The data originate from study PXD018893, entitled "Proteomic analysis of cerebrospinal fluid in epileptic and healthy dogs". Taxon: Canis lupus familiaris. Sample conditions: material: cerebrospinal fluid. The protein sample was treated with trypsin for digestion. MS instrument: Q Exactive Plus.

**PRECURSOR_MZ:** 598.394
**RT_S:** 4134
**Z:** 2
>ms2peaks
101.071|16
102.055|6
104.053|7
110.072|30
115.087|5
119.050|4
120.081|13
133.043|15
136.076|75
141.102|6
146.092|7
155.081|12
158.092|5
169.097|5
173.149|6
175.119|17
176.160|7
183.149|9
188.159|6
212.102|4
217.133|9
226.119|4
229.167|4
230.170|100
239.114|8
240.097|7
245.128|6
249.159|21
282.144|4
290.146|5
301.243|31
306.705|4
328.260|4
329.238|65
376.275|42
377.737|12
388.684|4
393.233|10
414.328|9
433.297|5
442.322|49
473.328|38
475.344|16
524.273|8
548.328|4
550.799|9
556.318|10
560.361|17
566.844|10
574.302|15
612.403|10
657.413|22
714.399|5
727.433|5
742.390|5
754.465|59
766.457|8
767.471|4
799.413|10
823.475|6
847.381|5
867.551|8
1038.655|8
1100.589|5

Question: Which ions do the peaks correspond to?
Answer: y1 at 376.275; y2 at 473.328; y3 at 560.361; y4 at 657.413; y5 at 754.465; y5^2 at 377.737; y6 at 867.551; b1 at 329.238; b2 at 442.322; a1 at 301.243; a2 at 414.328; int PPS at 282.144; cleaved tag at 230.170

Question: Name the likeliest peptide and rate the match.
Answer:
1. (tmt)-VLPPSPK(tmt)	0.99

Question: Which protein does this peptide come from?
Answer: Ig-like domain-containing protein (A0A8C0M3A1), residues 433 to 439 (shared; other genes: 10).

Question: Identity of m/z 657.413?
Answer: Ion: y4. m/z: 657.413. Corresponds to the last 4 residues (PSPK), charge 1+.

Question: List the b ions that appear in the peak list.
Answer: b1 and b2.